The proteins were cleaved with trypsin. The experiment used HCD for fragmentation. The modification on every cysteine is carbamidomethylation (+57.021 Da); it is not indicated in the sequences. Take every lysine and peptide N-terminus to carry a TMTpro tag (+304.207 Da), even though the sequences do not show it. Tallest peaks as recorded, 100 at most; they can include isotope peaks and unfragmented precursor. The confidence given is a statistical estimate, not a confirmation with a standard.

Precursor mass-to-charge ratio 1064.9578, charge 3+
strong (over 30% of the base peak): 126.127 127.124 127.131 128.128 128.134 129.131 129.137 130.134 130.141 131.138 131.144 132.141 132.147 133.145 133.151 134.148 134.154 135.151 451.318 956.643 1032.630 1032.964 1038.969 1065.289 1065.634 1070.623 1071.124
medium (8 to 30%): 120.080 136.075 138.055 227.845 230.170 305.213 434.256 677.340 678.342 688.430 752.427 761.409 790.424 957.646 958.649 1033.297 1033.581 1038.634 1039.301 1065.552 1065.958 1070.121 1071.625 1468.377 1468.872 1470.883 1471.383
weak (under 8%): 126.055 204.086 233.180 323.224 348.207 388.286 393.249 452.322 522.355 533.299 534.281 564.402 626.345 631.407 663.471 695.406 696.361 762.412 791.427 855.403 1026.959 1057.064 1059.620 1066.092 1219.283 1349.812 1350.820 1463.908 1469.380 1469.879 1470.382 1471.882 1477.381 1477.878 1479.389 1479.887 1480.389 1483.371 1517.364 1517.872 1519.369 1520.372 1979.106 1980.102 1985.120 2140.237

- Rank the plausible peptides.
  * EQDLPLAEAVRPKT[+79.9663]PPVVIK (almost certain, 99%)

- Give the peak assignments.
  126.13  reporter
127.12  reporter
127.13  reporter
128.13  reporter
128.13  reporter
129.13  reporter
129.14  reporter
130.13  reporter
130.14  reporter
131.14  reporter
131.14  reporter
132.14  reporter
132.15  reporter
133.15  reporter
133.15  reporter
134.15  reporter
134.15  reporter
135.15  reporter
305.21  tag ion
393.25  int PPVV
434.26  b1
451.32  y1
452.32  y1 M+1
564.40  y2
663.47  y3
677.34  b3
678.34  b3 M+1
790.42  b4
791.43  b4 M+1
956.64  y6
957.65  y6 M+1
958.65  y6 M+2
1070.12  b14-H3PO4++

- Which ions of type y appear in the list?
  y1, y2, y3 and y6.

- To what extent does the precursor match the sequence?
  Theoretical m/z = 1064.9574, thus error = +0.3 ppm.

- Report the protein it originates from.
  Synapse-associated protein 1 (SYAP1, Q96A49), residues 235 to 254.

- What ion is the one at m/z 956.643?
  m/z 956.643, ion y6, the last 6 residues (PPVVIK), charge 1+.